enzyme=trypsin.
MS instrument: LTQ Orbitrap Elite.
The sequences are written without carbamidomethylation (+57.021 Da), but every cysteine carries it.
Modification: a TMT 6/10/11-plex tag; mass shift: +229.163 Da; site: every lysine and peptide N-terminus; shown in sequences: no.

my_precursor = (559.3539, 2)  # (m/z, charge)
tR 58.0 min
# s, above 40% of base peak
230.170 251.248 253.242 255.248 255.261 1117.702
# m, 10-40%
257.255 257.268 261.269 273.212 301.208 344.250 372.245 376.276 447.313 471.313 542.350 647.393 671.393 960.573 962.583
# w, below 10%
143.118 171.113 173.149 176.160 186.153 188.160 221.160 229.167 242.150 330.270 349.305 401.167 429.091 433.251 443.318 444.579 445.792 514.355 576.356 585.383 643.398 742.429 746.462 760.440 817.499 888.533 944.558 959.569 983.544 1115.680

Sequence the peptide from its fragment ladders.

Precursor (2+) at m/z 559.3539: neutral mass 1116.693 Da.

Here is the y series, read from the C-terminus and starting from water plus a proton (19.018):
y1 376.276: +357.258 = K(+229.16)
y2 447.313: +71.037 = A
y3 576.356: +129.043 = E
y4 647.393: +71.037 = A
y5 746.462: +99.069 = V
y6 817.499: +71.037 = A
How far from the last y ion to MH+? 300.20 = A with the terminal +229.16

b ladder as read from the N-terminus, with a proton (1.007) as the base:
b1 301.208: +300.201 = A with the terminal +229.16
b2 372.245: +71.037 = A
b3 471.313: +99.068 = V
b4 542.350: +71.037 = A
b5 671.393: +129.043 = E
b6 742.429: +71.036 = A
The whole peptide (MH+ - H2O) lies 357.26 above the last b ion, matching K(+229.16)

The peptide assignment is AAVAEAK, for which the calculated mass is 1116.691 Da.

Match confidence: 99%
Labelled peaks: tag ion 230.170, int(AVA) 242.150, a1 273.212, b1 301.208, a2 344.250, b2 372.245, y1 376.276, a3 443.318, y2 447.313, b3 471.313, a4 514.355, b4 542.350, y3 576.356, a5 643.398, y4 647.393, b5 671.393, b6 742.429, y5 746.462, y6 817.499, precursor 1117.702